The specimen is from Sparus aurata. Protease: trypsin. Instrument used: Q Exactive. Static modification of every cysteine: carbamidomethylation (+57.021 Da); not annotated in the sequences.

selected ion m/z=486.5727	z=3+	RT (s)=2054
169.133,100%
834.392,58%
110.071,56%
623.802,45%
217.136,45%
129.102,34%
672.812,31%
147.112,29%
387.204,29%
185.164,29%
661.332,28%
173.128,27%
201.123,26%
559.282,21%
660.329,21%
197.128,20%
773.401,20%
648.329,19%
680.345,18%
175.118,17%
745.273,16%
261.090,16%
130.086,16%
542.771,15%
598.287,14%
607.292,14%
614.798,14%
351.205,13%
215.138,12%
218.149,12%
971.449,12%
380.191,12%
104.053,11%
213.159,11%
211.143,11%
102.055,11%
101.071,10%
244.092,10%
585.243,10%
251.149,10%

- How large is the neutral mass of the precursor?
  Evaluating 3 × (m/z − 1.00728) gives 1456.696 Da.

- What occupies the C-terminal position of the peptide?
  Lysine [K].

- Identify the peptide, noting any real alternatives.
  #1 LMELHGEGGAGSTAK (confident)

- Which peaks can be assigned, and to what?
  y1 147.112, y2 218.149, y8 648.329, y10 834.392, y11 971.449, y12^2 542.771, y13^2 607.292, y14^2 672.812, y1-H2O 129.102, y1-NH3 130.086, y2-NH3 201.123, y13-H2O^2 598.287, a2 217.136, int(GEG) 244.092, int(LH) 251.149, int(ME) 261.090, int(ELH) 380.191, imm(E) 102.055, imm(M) 104.053, imm(H) 110.071